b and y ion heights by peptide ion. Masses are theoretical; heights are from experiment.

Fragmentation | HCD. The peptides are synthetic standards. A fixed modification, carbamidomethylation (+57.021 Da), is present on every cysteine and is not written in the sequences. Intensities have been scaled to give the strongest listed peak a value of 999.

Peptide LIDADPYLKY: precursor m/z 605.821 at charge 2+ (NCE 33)
182.081 | 38 y1
227.175 | 372 b2
310.176 | 470 y2
342.202 | 215 b3
423.260 | 209 y3
528.266 | 62 b5
586.324 | 36 y4
683.376 | 930 y5
788.383 | 94 b7
798.403 | 96 y6
869.440 | 164 y7
901.467 | 23 b8
984.467 | 999 y8
1097.551 | 132 y9

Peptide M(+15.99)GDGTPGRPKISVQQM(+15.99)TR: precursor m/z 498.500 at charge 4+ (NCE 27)
175.119 | 71 y1
205.064 | 109 b2
212.105 | 21 y3++
276.134 | 42 y4++
276.167 | 133 y2
320.091 | 49 b3
340.163 | 76 y5++
377.113 | 22 b4
389.697 | 41 y6++
401.889 | 29 y10+++
423.202 | 213 y3
478.160 | 29 b5
505.280 | 552 y13+++
538.963 | 65 y14+++
551.261 | 490 y4
553.803 | 120 y9++
557.970 | 412 y15+++
596.312 | 435 y16+++
615.320 | 999 y17+++
679.319 | 296 y5
757.417 | 330 y13++
778.388 | 34 y6
788.336 | 25 b8
865.420 | 43 y7

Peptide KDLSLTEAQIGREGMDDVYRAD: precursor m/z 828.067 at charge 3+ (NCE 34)
134.045 | 50 y1
181.095 | 30 y3++
205.082 | 39 y2
244.129 | 644 b2
357.213 | 401 b3
361.183 | 101 y3
444.245 | 148 b4
524.246 | 122 y4
557.329 | 127 b5
623.315 | 791 y5
656.865 | 22 b12++
658.377 | 25 b6
663.791 | 35 y11++
692.302 | 180 y12++
738.342 | 546 y6
748.844 | 119 y13++
787.420 | 51 b7
812.873 | 141 y14++
848.391 | 538 y15++
853.369 | 82 y7
858.457 | 44 b8
912.913 | 405 y16++
930.444 | 87 b17++
963.437 | 999 y17++
984.409 | 35 y8
986.515 | 46 b9
1019.979 | 582 y18++
1041.431 | 161 y9
1063.495 | 959 y19++
1120.037 | 690 y20++
1170.473 | 69 y10
1177.550 | 661 y21++

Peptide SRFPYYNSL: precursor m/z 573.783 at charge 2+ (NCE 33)
132.102 | 237 y1
219.134 | 417 y2
244.140 | 173 b2
244.634 | 33 b4++
326.166 | 18 b5++
333.177 | 41 y3
391.209 | 240 b3
407.698 | 29 b6++
464.719 | 19 b7++
488.262 | 38 b4
508.235 | 46 b8++
651.325 | 999 b5
756.356 | 24 y6
814.388 | 742 b6
903.425 | 14 y7
928.431 | 642 b7
1015.463 | 127 b8